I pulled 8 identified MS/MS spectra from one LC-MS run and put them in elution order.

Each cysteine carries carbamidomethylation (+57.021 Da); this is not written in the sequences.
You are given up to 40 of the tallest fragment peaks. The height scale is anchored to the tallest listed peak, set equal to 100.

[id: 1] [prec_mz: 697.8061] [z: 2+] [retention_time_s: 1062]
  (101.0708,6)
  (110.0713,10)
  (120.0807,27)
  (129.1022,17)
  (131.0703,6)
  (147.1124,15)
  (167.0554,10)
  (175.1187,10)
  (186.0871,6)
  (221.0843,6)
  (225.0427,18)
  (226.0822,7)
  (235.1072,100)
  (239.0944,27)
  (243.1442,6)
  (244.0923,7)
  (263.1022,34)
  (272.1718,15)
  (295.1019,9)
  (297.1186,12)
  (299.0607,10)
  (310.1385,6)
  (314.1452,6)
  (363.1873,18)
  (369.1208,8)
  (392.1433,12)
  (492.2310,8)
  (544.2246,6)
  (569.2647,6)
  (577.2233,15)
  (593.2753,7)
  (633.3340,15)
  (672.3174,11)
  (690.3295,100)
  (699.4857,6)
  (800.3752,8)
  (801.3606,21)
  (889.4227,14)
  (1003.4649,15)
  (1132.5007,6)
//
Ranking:
1. DFENAQPTESEK, 99%
Modified residues: none; Source protein: CYFIP-related Rac1 interactor B (CYRIB, Q9NUQ9); Position in protein: 22-33
Ion assignments:
- 147.1124: y1
- 363.1873: y3
- 492.2310: y4
- 593.2753: y5
- 690.3295: y6
- 889.4227: y8
- 1003.4649: y9
- 1132.5007: y10
- 263.1022: b2
- 392.1433: b3
- 577.2233: b5
- 129.1022: y1-H2O
- 672.3174: y6-H2O
- 800.3752: y7-H2O
- 801.3606: y7-NH3
- 235.1072: a2
- 186.0871: internal-NA
- 226.0822: internal-EN-H2O
- 244.0923: internal-EN
- 314.1452: internal-NAQ
- 544.2246: internal-PTESE
- 101.0708: immonium Q
- 120.0807: immonium F

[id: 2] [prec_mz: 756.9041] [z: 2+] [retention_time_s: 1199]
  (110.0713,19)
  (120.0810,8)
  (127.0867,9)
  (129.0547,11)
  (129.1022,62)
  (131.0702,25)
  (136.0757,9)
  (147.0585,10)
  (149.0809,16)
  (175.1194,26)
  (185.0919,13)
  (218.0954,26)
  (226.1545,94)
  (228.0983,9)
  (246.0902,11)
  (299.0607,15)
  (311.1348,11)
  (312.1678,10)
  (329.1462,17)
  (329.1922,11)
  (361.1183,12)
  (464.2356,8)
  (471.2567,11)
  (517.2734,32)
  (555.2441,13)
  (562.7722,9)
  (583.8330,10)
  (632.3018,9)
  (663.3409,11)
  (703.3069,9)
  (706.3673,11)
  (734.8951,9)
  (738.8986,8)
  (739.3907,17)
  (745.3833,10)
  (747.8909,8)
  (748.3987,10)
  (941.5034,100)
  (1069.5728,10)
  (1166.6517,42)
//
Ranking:
1. SGTTPKPVIN[+0.9840]STPGR, 99%
Modified residues: deamidation on N10; Source protein: Cell division cycle 5-like protein (CDC5L, Q99459); Position in protein: 427-441
Ion assignments:
- 175.1194: y1
- 329.1922: y3
- 517.2734: y5
- 632.3018: y6
- 745.3833: y7
- 941.5034: y9
- 471.2567: y9 2+
- 1166.6517: y11
- 583.8330: y11 2+
- 312.1678: y3-NH3
- 228.0983: b3-H2O
- 329.1462: b4-H2O
- 747.8909: precursor-H2O 2+
- 748.3987: precursor-NH3 2+
- 226.1545: internal-PK

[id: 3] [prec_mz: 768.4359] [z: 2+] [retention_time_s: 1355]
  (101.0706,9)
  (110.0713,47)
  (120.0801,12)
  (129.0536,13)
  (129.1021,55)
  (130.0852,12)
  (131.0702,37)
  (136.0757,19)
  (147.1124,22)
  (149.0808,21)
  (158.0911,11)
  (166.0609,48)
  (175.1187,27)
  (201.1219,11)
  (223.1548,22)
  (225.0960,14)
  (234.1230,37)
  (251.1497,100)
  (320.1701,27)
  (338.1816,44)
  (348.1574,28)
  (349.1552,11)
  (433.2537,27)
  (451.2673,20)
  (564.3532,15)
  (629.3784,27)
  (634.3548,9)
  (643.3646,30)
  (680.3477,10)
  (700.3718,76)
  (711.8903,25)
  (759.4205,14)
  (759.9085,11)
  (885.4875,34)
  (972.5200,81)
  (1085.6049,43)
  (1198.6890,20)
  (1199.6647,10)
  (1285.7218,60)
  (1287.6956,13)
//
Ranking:
1. IHSLLSGKPVQSGGR, 99%
Modified residues: none; Source protein: mRNA export factor GLE1 (GLE1, Q53GS7); Position in protein: 448-462
Ion assignments:
- 175.1187: y1
- 700.3718: y7
- 885.4875: y9
- 972.5200: y10
- 1085.6049: y11
- 1198.6890: y12
- 1285.7218: y13
- 643.3646: y13 2+
- 711.8903: y14 2+
- 251.1497: b2
- 338.1816: b3
- 451.2673: b4
- 564.3532: b5
- 158.0911: y1-NH3
- 634.3548: y13-H2O 2+
- 320.1701: b3-H2O
- 433.2537: b4-H2O
- 1287.6956: b13-NH3
- 223.1548: a2
- 201.1219: internal-SL
- 225.0960: internal-HS
- 101.0706: immonium Q
- 110.0713: immonium H

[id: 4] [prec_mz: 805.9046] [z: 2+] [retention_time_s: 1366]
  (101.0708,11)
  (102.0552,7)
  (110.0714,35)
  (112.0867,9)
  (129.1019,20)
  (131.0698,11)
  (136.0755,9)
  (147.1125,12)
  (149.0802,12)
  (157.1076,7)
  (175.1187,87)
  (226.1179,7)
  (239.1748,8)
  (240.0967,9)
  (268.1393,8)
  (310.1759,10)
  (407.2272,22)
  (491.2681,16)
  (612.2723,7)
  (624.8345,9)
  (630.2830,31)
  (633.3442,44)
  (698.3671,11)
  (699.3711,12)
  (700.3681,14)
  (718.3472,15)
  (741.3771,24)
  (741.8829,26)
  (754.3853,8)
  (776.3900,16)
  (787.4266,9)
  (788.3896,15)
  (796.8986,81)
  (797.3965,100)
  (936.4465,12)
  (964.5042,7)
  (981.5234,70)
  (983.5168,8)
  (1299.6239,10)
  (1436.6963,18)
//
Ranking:
1. ESEQRPPFSQLHR, 99%
Modified residues: none; Source protein: Epithelial discoidin domain-containing receptor 1 (DDR1, Q08345); Position in protein: 891-903
Ion assignments:
- 175.1187: y1
- 787.4266: y6
- 981.5234: y8
- 491.2681: y8 2+
- 633.3442: y10 2+
- 741.3771: y12 2+
- 630.2830: b5
- 1299.6239: b11
- 1436.6963: b12
- 157.1076: y1-H2O
- 964.5042: y8-NH3
- 624.8345: y10-NH3 2+
- 612.2723: b5-H2O
- 102.0552: a1
- 796.8986: precursor-H2O 2+
- 797.3965: precursor-NH3 2+
- 101.0708: immonium Q
- 110.0714: immonium H
- 112.0867: immonium R-NH3
- 741.8829: y12 2+ M+1

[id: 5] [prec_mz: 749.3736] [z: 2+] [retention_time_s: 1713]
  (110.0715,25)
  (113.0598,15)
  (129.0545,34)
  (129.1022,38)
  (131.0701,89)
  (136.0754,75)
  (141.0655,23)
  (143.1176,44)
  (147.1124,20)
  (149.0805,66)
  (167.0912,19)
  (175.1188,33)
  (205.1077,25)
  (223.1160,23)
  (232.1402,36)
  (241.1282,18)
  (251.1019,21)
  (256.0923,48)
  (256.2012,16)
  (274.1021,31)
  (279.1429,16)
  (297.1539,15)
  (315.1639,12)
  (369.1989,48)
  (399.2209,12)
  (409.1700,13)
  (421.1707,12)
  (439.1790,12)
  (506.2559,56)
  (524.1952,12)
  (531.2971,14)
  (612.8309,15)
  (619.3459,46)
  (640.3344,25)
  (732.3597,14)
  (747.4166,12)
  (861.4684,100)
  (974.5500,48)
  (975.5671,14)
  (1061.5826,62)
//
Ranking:
1. GTDYSILEIHHGR, 99%
Modified residues: none; Source protein: Protocadherin Fat 1 (FAT1, Q14517); Position in protein: 3873-3885
Ion assignments:
- 175.1188: y1
- 232.1402: y2
- 369.1989: y3
- 506.2559: y4
- 619.3459: y5
- 861.4684: y7
- 974.5500: y8
- 1061.5826: y9
- 531.2971: y9 2+
- 612.8309: y10 2+
- 274.1021: b3
- 524.1952: b5
- 141.0655: b2-H2O
- 256.0923: b3-H2O
- 732.3597: b7-H2O
- 251.1019: internal-YS
- 110.0715: immonium H
- 136.0754: immonium Y

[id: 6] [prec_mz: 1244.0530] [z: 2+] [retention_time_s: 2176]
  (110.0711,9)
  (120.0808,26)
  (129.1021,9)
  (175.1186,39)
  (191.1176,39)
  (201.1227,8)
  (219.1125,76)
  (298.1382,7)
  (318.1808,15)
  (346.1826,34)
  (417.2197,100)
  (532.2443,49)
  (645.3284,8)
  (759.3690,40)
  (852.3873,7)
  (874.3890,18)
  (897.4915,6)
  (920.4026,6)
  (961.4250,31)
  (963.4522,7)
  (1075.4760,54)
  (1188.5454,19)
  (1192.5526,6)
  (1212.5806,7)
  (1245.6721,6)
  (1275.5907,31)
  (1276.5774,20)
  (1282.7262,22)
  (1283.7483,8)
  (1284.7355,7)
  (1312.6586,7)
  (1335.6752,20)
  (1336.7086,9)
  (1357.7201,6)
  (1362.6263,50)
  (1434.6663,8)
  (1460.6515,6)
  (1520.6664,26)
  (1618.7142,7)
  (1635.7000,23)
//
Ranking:
1. AFVTDGNFDSASSLNSDNLDAGNR, 99%
Modified residues: none; Source protein: tRNA (guanine(27)-N(2))-dimethyltransferase (TRMT1L, Q7Z2T5); Position in protein: 95-118
Ion assignments:
- 175.1186: y1
- 346.1826: y3
- 417.2197: y4
- 532.2443: y5
- 645.3284: y6
- 759.3690: y7
- 874.3890: y8
- 961.4250: y9
- 1075.4760: y10
- 1188.5454: y11
- 1275.5907: y12
- 1362.6263: y13
- 1520.6664: y15
- 1635.7000: y16
- 219.1125: b2
- 318.1808: b3
- 852.3873: b8
- 1618.7142: y16-NH3
- 191.1176: a2
- 201.1227: internal-VT
- 120.0808: immonium F

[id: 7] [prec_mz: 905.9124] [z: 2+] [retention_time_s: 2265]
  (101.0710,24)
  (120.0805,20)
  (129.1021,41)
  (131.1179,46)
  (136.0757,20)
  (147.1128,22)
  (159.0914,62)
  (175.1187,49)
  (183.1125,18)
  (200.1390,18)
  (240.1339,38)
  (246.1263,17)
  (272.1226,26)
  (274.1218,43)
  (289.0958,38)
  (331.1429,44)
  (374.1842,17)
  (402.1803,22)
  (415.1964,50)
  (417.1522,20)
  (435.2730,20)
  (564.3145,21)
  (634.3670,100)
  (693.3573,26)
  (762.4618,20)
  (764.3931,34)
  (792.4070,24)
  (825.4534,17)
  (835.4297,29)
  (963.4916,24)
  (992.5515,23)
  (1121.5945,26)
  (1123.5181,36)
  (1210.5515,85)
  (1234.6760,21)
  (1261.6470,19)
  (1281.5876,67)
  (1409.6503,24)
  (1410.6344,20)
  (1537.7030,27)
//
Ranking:
1. LCGAQASCQAAEEFLR, 99%
Modified residues: only the fixed ones; Source protein: Protein mono-ADP-ribosyltransferase PARP10 (PARP10, Q53GL7); Position in protein: 487-502
Ion assignments:
- 175.1187: y1
- 435.2730: y3
- 564.3145: y4
- 693.3573: y5
- 764.3931: y6
- 835.4297: y7
- 963.4916: y8
- 1123.5181: y9
- 1210.5515: y10
- 1281.5876: y11
- 1409.6503: y12
- 1537.7030: y14
- 274.1218: b2
- 331.1429: b3
- 402.1803: b4
- 246.1263: a2
- 374.1842: a4
- 272.1226: internal-AAE
- 289.0958: internal-CQ
- 417.1522: internal-CGAQ
- 101.0710: immonium Q
- 120.0805: immonium F
Looks chimeric with: DLWYLETEKPPPPAR, charge 2, m/z 906.47; its peaks: b3 415.1964, y6 634.3670, y7 762.4618, y9 992.5515, y10 1121.5945, y11 1234.6760

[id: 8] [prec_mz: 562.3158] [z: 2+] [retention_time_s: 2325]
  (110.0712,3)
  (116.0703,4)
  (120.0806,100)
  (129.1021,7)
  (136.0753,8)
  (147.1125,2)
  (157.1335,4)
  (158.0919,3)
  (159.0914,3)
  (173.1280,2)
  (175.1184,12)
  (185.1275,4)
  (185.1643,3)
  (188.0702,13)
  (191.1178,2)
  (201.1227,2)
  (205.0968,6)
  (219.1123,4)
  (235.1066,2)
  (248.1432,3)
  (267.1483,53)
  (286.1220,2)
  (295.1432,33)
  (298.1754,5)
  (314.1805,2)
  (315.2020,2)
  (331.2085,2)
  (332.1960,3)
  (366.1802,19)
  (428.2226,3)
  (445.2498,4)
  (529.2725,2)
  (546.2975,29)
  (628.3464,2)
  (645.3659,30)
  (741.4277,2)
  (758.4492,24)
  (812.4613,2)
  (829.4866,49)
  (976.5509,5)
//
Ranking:
1. FFALVTNGVR, 99%
Modified residues: none; Source protein: 5'-AMP-activated protein kinase subunit gamma-1 (PRKAG1, P54619); Position in protein: 61-70
Ion assignments:
- 175.1184: y1
- 331.2085: y3
- 445.2498: y4
- 546.2975: y5
- 645.3659: y6
- 758.4492: y7
- 829.4866: y8
- 976.5509: y9
- 295.1432: b2
- 366.1802: b3
- 158.0919: y1-NH3
- 314.1805: y3-NH3
- 428.2226: y4-NH3
- 529.2725: y5-NH3
- 741.4277: y7-NH3
- 812.4613: y8-NH3
- 267.1483: a2
- 157.1335: internal-AL-CO
- 173.1280: internal-VT-CO
- 185.1275: internal-AL
- 191.1178: internal-FA-CO
- 201.1227: internal-VT
- 219.1123: internal-FA
- 332.1960: internal-FAL
- 120.0806: immonium F

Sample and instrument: Species sampled: Homo sapiens. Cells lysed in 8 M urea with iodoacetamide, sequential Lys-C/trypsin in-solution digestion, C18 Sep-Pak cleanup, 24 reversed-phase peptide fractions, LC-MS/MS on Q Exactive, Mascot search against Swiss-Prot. Sample conditions: run type: fraction series; strain: MHCC97H; material: cells; health: hepatocellular carcinoma; method: Q Exactive, data-dependent LC-MS/MS. MS/MS fragmentation: HCD.